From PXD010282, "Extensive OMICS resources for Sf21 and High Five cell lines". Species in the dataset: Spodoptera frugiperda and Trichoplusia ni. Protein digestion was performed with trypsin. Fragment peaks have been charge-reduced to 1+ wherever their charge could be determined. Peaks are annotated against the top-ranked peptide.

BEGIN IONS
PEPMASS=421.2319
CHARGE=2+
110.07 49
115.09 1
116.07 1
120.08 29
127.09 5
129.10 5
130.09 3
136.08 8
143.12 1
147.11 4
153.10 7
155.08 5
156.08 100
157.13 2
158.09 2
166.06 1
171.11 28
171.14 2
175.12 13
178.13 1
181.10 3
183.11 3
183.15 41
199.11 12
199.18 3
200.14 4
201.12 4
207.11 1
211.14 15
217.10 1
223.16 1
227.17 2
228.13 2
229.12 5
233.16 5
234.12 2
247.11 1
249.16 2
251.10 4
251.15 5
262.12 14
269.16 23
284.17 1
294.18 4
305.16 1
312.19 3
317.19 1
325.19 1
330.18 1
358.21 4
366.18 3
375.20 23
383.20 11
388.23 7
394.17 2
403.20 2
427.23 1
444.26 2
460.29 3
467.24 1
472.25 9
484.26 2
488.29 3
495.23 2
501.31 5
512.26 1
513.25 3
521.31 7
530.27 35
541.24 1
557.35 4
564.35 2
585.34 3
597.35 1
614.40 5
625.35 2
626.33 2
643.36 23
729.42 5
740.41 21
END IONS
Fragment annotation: 156.08 -> y1 +H, 269.16 -> y2 +L, 383.20 -> y3 +N, 530.27 -> y4 +F, 643.36 -> y5 +L, 740.41 -> y6 +P, 199.11 -> b2 +TP, 312.19 -> b3 +L, 251.15 -> y2-H2O, 366.18 -> y3-NH3, 512.26 -> y4-H2O, 513.25 -> y4-NH3, 626.33 -> y5-NH3, 181.10 -> b2-H2O, 294.18 -> b3-H2O, 171.11 -> a2, 183.15 -> internal PL-CO, 200.14 -> internal NL-CO, 211.14 -> internal PL, 228.13 -> internal NL, 234.12 -> internal FN-CO, 262.12 -> internal FN, 358.21 -> internal PLF, 375.20 -> internal LFN, 472.25 -> internal PLFN, 488.29 -> internal LFNL, 585.34 -> internal PLFNL, 110.07 -> imm. H, 120.08 -> imm. F
Best hit: TPLFNLH
Reliability: 0.99
Modified residues: none; Precursor error: -0.2 ppm; Share of listed intensity explained: 75%; Termini: one end was not made by the enzyme